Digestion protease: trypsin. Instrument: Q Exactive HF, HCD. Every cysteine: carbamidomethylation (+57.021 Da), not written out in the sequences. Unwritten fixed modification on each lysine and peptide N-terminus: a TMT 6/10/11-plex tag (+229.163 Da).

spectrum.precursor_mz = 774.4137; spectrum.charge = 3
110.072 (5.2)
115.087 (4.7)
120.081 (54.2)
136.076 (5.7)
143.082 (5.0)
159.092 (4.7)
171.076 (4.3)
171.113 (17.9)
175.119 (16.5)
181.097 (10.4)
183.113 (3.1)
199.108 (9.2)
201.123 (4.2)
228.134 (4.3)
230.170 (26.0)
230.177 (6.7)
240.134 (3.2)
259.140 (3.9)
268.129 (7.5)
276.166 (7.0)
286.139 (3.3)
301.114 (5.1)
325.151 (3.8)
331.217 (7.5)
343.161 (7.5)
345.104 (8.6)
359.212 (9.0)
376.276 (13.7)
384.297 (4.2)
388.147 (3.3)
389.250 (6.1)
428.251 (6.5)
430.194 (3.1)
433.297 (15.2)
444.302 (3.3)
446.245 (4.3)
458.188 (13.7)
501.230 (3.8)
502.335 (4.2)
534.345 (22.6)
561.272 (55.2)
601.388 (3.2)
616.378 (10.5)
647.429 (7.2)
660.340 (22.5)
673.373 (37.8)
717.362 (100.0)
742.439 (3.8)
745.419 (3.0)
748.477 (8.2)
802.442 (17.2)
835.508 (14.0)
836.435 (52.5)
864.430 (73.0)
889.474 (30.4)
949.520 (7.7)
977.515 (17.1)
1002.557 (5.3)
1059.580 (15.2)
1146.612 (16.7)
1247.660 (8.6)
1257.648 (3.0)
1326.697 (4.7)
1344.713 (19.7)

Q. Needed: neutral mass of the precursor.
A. The neutral mass is 2320.219 Da, from (m/z − 1.00728) × 3.

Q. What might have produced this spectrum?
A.
#1 ESDVGFIPTSGLSGENLITR	very strong

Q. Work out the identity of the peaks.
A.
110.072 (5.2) [?]
115.087 (4.7) [?]
120.081 (54.2) [F immonium]
136.076 (5.7) [?]
143.082 (5.0) [?]
159.092 (4.7) [?]
171.076 (4.3) [?]
171.113 (17.9) [internal-GL]
175.119 (16.5) [y1]
181.097 (10.4) [internal-PT-H2O]
183.113 (3.1) [internal-LS-H2O]
199.108 (9.2) [internal-PT]
201.123 (4.2) [internal-LS]
228.134 (4.3) [internal-NL]
230.170 (26.0) [cleaved tag]
230.177 (6.7) [?]
240.134 (3.2) [?]
259.140 (3.9) [y2-NH3]
268.129 (7.5) [internal-PTS-H2O]
276.166 (7.0) [y2]
286.139 (3.3) [internal-PTS]
301.114 (5.1) [internal-GEN]
325.151 (3.8) [?]
331.217 (7.5) [a1]
343.161 (7.5) [internal-PTSG]
345.104 (8.6) [?]
359.212 (9.0) [b1]
376.276 (13.7) [?]
384.297 (4.2) [?]
388.147 (3.3) [internal-SGEN]
389.250 (6.1) [y3]
428.251 (6.5) [?]
430.194 (3.1) [?]
433.297 (15.2) [?]
444.302 (3.3) [?]
446.245 (4.3) [b2]
458.188 (13.7) [?]
501.230 (3.8) [?]
502.335 (4.2) [y4]
534.345 (22.6) [?]
561.272 (55.2) [b3]
601.388 (3.2) [?]
616.378 (10.5) [y5]
647.429 (7.2) [?]
660.340 (22.5) [b4]
673.373 (37.8) [?]
717.362 (100.0) [b5]
742.439 (3.8) [?]
745.419 (3.0) [y6]
748.477 (8.2) [?]
802.442 (17.2) [y7]
835.508 (14.0) [?]
836.435 (52.5) [a6]
864.430 (73.0) [b6]
889.474 (30.4) [y8]
949.520 (7.7) [a7]
977.515 (17.1) [b7]
1002.557 (5.3) [y9]
1059.580 (15.2) [y10]
1146.612 (16.7) [y11]
1247.660 (8.6) [y12]
1257.648 (3.0) [?]
1326.697 (4.7) [y13-H2O]
1344.713 (19.7) [y13]